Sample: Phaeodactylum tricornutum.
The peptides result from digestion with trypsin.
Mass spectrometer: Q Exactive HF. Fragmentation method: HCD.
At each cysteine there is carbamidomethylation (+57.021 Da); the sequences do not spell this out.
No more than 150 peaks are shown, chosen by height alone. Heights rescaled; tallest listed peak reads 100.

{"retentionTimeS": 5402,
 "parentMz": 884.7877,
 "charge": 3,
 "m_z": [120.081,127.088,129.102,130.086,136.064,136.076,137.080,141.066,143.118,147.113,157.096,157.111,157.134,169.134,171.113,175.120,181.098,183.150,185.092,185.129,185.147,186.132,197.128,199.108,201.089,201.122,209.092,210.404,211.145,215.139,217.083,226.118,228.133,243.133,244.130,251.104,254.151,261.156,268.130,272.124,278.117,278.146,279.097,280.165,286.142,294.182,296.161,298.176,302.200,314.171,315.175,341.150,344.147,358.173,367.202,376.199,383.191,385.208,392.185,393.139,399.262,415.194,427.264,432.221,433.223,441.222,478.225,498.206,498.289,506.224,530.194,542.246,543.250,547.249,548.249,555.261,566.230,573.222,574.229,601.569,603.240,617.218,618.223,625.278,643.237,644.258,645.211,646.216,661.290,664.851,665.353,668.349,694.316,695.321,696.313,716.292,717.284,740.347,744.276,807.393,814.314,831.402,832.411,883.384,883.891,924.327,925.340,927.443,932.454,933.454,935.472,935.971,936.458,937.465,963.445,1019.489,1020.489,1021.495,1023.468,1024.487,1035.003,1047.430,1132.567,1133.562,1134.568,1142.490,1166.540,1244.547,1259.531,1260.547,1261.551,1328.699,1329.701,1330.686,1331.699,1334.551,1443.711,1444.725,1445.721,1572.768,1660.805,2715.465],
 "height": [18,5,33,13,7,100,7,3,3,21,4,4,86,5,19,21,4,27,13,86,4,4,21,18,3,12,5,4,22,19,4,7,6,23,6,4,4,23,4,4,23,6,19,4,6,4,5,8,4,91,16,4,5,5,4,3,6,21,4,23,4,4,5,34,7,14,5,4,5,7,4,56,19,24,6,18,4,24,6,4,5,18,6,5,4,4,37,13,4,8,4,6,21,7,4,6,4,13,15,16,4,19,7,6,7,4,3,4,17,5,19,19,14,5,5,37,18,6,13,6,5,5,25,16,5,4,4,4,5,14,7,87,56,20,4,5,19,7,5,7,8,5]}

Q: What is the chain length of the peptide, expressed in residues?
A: Number of residues: 24.

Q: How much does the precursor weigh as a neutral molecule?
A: The m/z less the proton mass (1.00728), all multiplied by 3, is 2651.341 Da.

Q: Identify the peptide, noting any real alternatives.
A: AIEIASPTPLSEDPVLSTYINHER (98%)

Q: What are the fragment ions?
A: 136.076 (immonium Y), 137.080 (immonium Y iso1), 157.096 (internal SP-CO), 157.134 (a(2)), 169.134 (internal PV-CO), 171.113 (internal PT-CO), 175.120 (y(1)), 181.098 (internal PT-H2O), 183.150 (internal PL-CO), 185.092 (internal SP), 185.129 (b(2)), 186.132 (b(2) iso1), 197.128 (internal PV), 199.108 (internal PT), 201.122 (internal LS), 211.145 (internal PL), 215.139 (internal IE-CO), 217.083 (internal SE), 228.133 (internal IN), 243.133 (internal IE), 268.130 (internal SPT-H2O), 280.165 (internal PLS-H2O), 286.142 (internal SPT), 296.161 (b(3)-H2O), 298.176 (internal PLS), 314.171 (b(3)), 315.175 (b(3) iso1), 383.191 (internal SPTP), 441.222 (y(3)), 498.289 (b(5)), 542.246 (internal PLSED), 543.250 (internal PLSED iso1), 555.261 (y(4)), 664.851 (y(11)++), 665.353 (y(11)++ iso1), 668.349 (y(5)), 831.402 (y(6)), 832.411 (y(6) iso1), 932.454 (y(7)), 933.454 (y(7) iso1), 935.472 (y(16)++), 935.971 (y(16)++ iso1), 1019.489 (y(8)), 1020.489 (y(8) iso1), 1021.495 (y(8) iso2), 1132.567 (y(9)), 1133.562 (y(9) iso1), 1134.568 (y(9) iso2), 1328.699 (y(11)), 1329.701 (y(11) iso1), 1443.711 (y(12)), 1444.725 (y(12) iso1), 1445.721 (y(12) iso2), 1572.768 (y(13))